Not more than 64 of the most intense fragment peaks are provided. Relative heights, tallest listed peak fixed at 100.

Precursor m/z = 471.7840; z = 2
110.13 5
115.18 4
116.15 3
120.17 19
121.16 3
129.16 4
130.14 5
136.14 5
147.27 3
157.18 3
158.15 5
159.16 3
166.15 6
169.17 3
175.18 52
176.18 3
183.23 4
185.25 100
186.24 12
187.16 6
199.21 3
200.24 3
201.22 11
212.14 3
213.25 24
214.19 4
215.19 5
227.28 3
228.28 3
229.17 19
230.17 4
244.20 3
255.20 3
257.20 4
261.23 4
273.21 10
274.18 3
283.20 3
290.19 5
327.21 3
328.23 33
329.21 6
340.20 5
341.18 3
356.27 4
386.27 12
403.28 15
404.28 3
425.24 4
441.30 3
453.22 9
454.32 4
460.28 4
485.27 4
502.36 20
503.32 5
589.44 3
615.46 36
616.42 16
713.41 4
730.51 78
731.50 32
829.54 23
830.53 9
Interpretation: IVDLVIDR (tentative); alternatively IVDLVLDR (tentative)
These differ only by I and L, which have the same mass.
Fragment annotation, taking the likeliest candidate: 175.18 [y1 +R], 290.19 [y2 +D], 403.28 [y3 +I], 502.36 [y4 +V], 615.46 [y5 +L], 730.51 [y6 +D], 829.54 [y7 +V], 213.25 [b2 +IV], 328.23 [b3 +D], 441.30 [b4 +L], 157.18 [y1-H2O], 158.15 [y1-NH3], 273.21 [y2-NH3], 386.27 [y3-NH3], 713.41 [y6-NH3], 185.25 [a2], 404.28 [y3 M+1], 503.32 [y4 M+1], 616.42 [y5 M+1], 731.50 [y6 M+1], 830.53 [y7 M+1]

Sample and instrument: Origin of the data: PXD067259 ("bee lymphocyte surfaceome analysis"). Taxonomy: Apis mellifera. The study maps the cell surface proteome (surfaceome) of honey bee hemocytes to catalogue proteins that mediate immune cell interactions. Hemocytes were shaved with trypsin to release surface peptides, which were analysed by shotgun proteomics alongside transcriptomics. Conditions of this sample: material: hemocytes; extract: cell-surface tryptic shaving peptides. The protease used was trypsin. For these measurements the instrument was Orbitrap Exploris 240 and fragmentation was done by HCD. MS2 resolution: low (0.5 m/z tolerance).